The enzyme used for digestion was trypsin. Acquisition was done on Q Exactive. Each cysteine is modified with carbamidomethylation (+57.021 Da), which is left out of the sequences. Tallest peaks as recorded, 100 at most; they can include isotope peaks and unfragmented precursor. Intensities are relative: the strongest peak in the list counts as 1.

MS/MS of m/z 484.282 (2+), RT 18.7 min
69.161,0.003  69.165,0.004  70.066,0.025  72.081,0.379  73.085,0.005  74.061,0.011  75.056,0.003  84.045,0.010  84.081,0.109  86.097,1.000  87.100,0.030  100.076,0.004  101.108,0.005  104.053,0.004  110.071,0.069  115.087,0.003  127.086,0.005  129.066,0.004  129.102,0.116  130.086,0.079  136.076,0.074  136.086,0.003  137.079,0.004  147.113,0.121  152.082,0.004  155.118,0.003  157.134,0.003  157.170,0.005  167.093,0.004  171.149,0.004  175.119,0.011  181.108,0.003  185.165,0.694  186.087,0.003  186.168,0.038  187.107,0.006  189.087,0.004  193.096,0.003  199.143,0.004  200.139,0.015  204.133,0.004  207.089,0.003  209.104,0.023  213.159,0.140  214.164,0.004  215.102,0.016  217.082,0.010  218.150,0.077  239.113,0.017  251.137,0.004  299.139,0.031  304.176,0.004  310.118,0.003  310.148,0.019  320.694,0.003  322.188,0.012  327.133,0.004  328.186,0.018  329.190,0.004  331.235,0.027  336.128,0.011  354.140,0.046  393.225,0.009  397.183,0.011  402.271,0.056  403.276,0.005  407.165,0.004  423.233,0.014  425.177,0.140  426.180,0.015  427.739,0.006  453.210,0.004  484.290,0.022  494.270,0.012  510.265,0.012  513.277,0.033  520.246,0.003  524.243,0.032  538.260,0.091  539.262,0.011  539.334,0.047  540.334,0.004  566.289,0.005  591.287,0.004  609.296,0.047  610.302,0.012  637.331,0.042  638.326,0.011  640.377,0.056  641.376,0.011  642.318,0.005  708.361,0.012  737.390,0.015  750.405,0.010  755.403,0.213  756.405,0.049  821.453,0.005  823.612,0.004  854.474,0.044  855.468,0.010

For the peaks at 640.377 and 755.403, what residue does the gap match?
Gap of 115.026 observed, consistent with residue mass 115.027 for aspartate (D).

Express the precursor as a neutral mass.
966.549 Da. Working: subtract the proton mass 1.00728 from the m/z, then multiply by 2.

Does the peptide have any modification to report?
Negative.

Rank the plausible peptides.
* LVDTHAIAK (99%)

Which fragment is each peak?
86.097 is immonium L/I; 185.165 is a2; 72.081 is immonium V; 755.403 is y7; 425.177 is internal DTHA; 213.159 is b2; 147.113 is y1; 129.102 is y1-H2O; 84.081 is immonium K-NH3; 130.086 is y1-NH3; 218.150 is y2; 110.071 is immonium H; 640.377 is y6; 402.271 is y4; 756.405 is y7 isotope; 539.334 is y5; 354.140 is internal DTH; 854.474 is y8; 637.331 is b6; 186.168 is a2 isotope; 87.100 is immonium L/I isotope; 331.235 is y3; 209.104 is internal HA; 310.148 is internal THA; 328.186 is b3; 239.113 is internal TH; 215.102 is internal VD; 426.180 is internal DTHA isotope; 200.139 is y2-H2O; 737.390 is y7-H2O; 423.233 is internal THAI; 322.188 is internal HAI; 74.061 is immonium T; 336.128 is internal DTH-H2O; 641.376 is y6 isotope; 750.405 is b7; 217.082 is internal DT; 393.225 is internal HAIA; 187.107 is internal VD-CO; 427.739 is y8^2+; 73.085 is immonium V isotope; 566.289 is b5; 101.108 is immonium K; 821.453 is b8; 403.276 is y4 isotope; 189.087 is internal DT-CO; 540.334 is y5 isotope; 329.190 is b3 isotope; 453.210 is internal VDTH; 214.164 is b2 isotope; 181.108 is internal HA-CO; 320.694 is y6^2+

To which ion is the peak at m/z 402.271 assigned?
m/z: 402.271 | Ion: y4 | Description: the last 4 residues (AIAK), charge 1+

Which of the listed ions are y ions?
y1, y2, y3, y4, y5, y6, y7 and y8.